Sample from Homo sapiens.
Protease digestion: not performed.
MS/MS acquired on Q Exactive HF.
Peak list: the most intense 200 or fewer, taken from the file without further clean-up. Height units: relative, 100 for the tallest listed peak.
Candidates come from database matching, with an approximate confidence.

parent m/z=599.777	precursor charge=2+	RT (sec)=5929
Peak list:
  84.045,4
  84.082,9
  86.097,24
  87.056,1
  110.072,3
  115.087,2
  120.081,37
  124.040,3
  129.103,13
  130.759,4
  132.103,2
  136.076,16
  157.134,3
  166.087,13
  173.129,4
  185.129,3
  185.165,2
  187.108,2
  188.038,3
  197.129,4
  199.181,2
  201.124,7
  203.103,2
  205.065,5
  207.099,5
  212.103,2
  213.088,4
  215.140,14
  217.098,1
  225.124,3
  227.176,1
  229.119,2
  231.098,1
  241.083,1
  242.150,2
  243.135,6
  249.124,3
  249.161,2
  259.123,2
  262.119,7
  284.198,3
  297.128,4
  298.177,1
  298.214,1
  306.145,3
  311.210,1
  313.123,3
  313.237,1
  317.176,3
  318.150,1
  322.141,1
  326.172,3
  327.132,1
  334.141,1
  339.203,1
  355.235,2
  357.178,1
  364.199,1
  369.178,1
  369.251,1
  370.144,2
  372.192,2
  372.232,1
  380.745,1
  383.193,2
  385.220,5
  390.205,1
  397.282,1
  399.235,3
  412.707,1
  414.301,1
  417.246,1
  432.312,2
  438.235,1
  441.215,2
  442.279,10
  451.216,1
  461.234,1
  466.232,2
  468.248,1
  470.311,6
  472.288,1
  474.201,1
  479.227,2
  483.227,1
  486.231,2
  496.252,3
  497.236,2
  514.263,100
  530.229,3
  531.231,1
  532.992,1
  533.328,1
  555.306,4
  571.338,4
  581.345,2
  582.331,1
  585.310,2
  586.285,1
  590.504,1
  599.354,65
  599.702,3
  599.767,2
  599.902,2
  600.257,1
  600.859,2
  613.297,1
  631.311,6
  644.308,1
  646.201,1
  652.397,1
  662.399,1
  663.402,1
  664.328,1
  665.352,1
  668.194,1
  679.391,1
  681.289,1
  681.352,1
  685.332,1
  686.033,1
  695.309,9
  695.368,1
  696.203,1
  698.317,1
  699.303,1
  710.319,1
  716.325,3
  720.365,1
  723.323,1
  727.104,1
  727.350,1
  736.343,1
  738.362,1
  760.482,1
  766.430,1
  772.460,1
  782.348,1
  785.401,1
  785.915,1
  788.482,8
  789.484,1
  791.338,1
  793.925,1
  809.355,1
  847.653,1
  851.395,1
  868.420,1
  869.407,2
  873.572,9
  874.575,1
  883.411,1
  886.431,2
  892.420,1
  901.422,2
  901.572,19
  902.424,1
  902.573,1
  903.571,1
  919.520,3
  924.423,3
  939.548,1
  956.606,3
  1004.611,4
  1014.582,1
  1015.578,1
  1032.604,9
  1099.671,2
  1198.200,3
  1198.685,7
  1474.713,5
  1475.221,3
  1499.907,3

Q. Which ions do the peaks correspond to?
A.
- y1 +F, 166.087
- y2 +M[Oxidation], 313.123
- y3 +G, 370.144
- y4 +I, 483.227
- y6 +PD, 695.309
- y7 +N, 809.355
- b2 +EI, 243.135
- b3 +F, 390.205
- b6 +NPD, 716.325
- b8 +IG, 886.431
- y2-CH4SO, 249.124
- y3-CH4SO, 306.145
- y6-CH4SO, 631.311
- y7-H2O, 791.338
- y8-CH4SO, 892.420
- b2-H2O, 225.124
- b3-H2O, 372.192
- b4-H2O, 486.231
- b6-H2O, 698.317
- b6-NH3, 699.303
- b8-H2O, 868.420
- b8-NH3, 869.407
- a2, 215.140
- internal IGM[Oxidation], 318.150
- internal PDI, 326.172
- internal NPD, 327.132
- internal PDIG, 383.193
- internal FNPD, 474.201
- internal PDIGM[Oxidation], 530.229
- imm E-H2O, 84.045
- imm L/I, 86.097
- imm N, 87.056
- imm F, 120.081
- internal PDIGM[Oxidation] isotope, 531.231

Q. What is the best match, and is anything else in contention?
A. EIFNPDIGM[Oxidation]F 99%

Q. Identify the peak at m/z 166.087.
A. The signal at m/z 166.087 corresponds to y1, namely the last residue (F), charge 1+.